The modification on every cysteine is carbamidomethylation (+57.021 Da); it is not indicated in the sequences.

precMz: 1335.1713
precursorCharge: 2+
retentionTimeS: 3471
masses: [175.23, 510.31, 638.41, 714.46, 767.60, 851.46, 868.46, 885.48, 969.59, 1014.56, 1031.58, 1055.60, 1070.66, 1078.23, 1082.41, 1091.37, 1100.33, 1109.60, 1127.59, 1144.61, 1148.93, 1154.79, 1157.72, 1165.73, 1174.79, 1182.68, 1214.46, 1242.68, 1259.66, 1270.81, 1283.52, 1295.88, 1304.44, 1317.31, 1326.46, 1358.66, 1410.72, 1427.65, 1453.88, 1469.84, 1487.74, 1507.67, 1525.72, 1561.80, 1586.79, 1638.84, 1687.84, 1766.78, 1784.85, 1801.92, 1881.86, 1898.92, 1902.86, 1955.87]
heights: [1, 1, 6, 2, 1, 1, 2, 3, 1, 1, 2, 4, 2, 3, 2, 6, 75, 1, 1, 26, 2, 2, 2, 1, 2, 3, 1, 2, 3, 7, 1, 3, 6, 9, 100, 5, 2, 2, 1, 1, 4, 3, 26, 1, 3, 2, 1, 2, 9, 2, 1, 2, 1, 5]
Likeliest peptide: EILDSRGNPTVEVDLYTEKGMFR
P(correct): 99%
Modifications: none
Calculated mass: 2668.3167 Da
Bond coverage: 15 of 22
Order not fixed by the main ion series: S5-R6, G7-N8, P9-T10, T17-E18, G20-F22
Fragment assignments:
m/z 175.23: y1
m/z 510.31: y4
m/z 638.41: y5
m/z 714.46: b6
m/z 885.48: b8
m/z 1031.58: y8
m/z 1055.60: a10
m/z 1100.33: y19 2+
m/z 1144.61: y9
m/z 1157.72: y20 2+
m/z 1182.68: b11
m/z 1242.68: y10-NH3
m/z 1259.66: y10
m/z 1270.81: y22 2+
m/z 1326.46: prec-H2O 2+
m/z 1358.66: y11
m/z 1410.72: b13
m/z 1487.74: y12
m/z 1507.67: b14-H2O
m/z 1525.72: b14
m/z 1586.79: y13
m/z 1638.84: b15
m/z 1784.85: y15 or b16-NH3
m/z 1801.92: b16
m/z 1955.87: y17

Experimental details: The sample material stems from Pogona vitticeps. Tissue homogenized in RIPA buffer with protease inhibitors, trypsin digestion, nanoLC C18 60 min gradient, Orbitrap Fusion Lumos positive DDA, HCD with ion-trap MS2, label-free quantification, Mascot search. Digestion: trypsin. MS/MS acquired on Orbitrap Fusion Lumos. Fragment m/z values are accurate only to about 0.5.